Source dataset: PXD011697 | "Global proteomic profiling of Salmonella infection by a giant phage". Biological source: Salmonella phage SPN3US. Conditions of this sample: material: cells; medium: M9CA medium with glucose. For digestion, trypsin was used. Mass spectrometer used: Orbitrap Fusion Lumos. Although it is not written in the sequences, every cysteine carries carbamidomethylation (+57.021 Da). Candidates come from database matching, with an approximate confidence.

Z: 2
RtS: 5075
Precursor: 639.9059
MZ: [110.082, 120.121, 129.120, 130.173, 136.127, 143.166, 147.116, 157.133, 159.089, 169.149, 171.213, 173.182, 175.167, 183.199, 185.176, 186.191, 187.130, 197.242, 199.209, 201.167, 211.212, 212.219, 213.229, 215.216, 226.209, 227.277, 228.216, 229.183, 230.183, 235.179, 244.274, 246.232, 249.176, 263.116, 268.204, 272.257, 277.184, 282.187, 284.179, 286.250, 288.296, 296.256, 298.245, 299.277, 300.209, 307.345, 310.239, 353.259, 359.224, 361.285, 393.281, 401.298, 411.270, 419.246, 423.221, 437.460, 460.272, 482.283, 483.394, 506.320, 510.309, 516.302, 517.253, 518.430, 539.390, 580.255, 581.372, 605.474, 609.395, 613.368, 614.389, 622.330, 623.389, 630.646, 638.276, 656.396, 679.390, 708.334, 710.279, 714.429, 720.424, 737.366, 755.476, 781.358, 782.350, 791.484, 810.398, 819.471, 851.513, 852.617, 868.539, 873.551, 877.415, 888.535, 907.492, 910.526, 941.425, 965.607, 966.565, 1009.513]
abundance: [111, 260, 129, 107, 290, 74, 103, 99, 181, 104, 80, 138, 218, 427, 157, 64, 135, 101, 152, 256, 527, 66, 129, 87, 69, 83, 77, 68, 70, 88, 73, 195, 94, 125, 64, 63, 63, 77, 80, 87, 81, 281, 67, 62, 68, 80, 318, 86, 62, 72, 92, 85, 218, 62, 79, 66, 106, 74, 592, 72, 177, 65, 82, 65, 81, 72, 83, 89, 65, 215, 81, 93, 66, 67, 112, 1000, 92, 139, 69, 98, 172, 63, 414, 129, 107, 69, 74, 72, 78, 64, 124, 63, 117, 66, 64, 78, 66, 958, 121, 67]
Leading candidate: ISIPIVPVVDVK
Probability correct: 99%
Error: +1.1 ppm
Cleavages seen: 6 of 11
Protein's organism: Salmonella phage
Stretches of unproven order: I1-I3, P7-V8, V9-V11
Fragment matches: y6+ 656.396; y9+ 965.607; y7+ 755.476; b4+ 411.270; y8+ 868.539; y4+ 460.272; y1+ 147.116; y8-NH3+ 851.513; b5-H2O+ 506.320; b6+ 623.389